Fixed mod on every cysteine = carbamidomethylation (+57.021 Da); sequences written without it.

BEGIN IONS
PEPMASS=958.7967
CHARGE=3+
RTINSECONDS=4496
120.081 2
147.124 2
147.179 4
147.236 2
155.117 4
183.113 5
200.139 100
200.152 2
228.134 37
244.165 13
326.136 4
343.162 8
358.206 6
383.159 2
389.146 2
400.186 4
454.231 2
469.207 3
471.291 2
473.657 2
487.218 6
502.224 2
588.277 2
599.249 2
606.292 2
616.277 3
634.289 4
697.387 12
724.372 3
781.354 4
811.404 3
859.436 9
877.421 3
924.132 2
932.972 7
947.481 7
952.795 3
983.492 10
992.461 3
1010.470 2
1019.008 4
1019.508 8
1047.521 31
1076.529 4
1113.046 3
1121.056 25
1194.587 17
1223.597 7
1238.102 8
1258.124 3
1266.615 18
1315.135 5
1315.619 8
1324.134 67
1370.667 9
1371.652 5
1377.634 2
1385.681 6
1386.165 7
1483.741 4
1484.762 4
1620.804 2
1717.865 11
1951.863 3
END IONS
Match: NIDGSFFGATFPHLFFESYPELNPK - very high, 99%
Mods: none
Precursor error: -0.6 ppm
Matched intensity: 88%
Cleavages seen: 20 of 24
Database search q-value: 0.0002
Order taken from the database: N1-I2, S18-Y19, P20-E21, P24-K25
Peak identities: 120.081 imm F | 200.139 a2 | 228.134 b2 | 244.165 y2 | 326.136 b3-NH3 | 343.162 b3 | 358.206 y3 | 383.159 b4-NH3 | 400.186 b4 | 454.231 PELN internal | 469.207 b5-H2O | 471.291 y4 | 487.218 b5 | 606.292 a6 | 616.277 b6-H2O | 634.289 b6 | 697.387 y6 | 781.354 b7 | 859.436 y14²⁺ | 932.972 y15²⁺ | 947.481 y8 | 952.795 precursor-H2O³⁺ | 983.492 y16²⁺ | 992.461 b10-H2O | 1010.470 b10 | 1019.008 y17²⁺ | 1019.508 y17²⁺+i | 1047.521 y18²⁺ | 1076.529 y9 | 1121.056 y19²⁺ | 1194.587 y20²⁺ | 1223.597 y10 | 1238.102 y21²⁺ | 1258.124 y22-NH3²⁺ | 1266.615 y22²⁺ | 1315.135 y23-H2O²⁺ | 1315.619 y23-NH3²⁺ | 1324.134 y23²⁺ | 1370.667 y11 | 1371.652 y24-H2O²⁺ | 1483.741 y12 | 1620.804 y13 | 1717.865 y14

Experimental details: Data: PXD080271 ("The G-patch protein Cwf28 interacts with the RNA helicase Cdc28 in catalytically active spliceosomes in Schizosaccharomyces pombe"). This sample is of Schizosaccharomyces pombe origin. Tandem affinity purification of Cwf28-TAP complexes; DTT reduction, iodoacetamide alkylation, overnight trypsin digestion, C18 microtip cleanup; nanoLC C18 60-min gradient on Orbitrap Elite, DDA Top15 HCD; technical duplicates; MaxQuant iBAQ. Conditions of this sample: strain: h- cwf28-TAP::KanMX4; genotype: Cwf28 C-terminally TAP-tagged; material: tandem affinity purification eluate from cells; treatment: bait: Cwf28-TAP; medium: YE + 5S, 32 °C; extract: tandem affinity purification, tryptic digest. Protease used: trypsin. Acquisition: HCD on LTQ Orbitrap Elite.